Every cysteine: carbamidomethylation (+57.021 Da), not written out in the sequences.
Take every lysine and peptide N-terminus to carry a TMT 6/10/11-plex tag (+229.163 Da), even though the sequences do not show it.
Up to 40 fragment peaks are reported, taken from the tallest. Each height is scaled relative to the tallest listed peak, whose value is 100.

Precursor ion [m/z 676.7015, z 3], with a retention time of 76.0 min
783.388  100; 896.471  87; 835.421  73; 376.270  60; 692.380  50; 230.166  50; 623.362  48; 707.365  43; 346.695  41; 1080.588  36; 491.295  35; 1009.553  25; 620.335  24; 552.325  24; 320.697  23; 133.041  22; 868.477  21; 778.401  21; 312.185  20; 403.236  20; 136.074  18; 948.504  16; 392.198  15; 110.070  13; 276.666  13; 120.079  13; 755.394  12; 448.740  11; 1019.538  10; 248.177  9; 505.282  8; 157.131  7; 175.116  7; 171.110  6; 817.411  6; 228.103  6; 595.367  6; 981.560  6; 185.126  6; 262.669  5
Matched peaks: 133.041 [C(cam) immonium], 157.131 [int(LA-CO)], 171.110 [int(IG)], 185.126 [int(LA)], 230.166 [cleaved tag], 376.270 [y1], 491.295 [y2], 552.325 [b3], 595.367 [a4], 620.335 [y3], 623.362 [b4], 707.365 [y4], 755.394 [a5], 778.401 [y5], 783.388 [b5], 817.411 [y6-H2O], 835.421 [y6], 868.477 [a6], 896.471 [b6], 948.504 [y7], 981.560 [a7], 1009.553 [b7], 1019.538 [y8], 1080.588 [b8]
Proposed sequence: PPQACILAIGASEDK, 0.99
Formula: C83[13C]8H152N20[15N]2O27S
Mass error: -14.8 ppm
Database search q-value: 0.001
Taxon: Mus musculus
Measured neutral mass: 2027.083 Da

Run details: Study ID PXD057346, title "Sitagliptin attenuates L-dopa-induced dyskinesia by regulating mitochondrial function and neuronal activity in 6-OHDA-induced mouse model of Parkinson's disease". Sample from Mus musculus. Proteolytic enzyme: trypsin. Acquired on Orbitrap Exploris 240 with HCD.